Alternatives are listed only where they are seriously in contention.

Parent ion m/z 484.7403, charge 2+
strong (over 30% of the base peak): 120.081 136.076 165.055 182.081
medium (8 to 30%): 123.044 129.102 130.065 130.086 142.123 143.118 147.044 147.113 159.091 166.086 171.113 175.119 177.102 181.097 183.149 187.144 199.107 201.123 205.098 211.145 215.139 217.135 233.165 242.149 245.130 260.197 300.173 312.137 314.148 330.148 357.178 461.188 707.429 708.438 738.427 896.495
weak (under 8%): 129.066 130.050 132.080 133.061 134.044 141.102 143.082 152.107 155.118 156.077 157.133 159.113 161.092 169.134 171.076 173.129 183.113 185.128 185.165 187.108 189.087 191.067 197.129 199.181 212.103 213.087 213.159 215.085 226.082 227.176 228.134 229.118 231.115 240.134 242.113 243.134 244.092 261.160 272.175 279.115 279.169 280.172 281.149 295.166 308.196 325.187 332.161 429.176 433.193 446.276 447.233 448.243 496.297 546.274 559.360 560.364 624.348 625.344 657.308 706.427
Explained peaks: none
Sequence: no reliable match
Observed mass: 967.466 Da

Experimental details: Origin (species): Mus musculus. Protein cleavage by trypsin. Instrument: Q Exactive HF, HCD.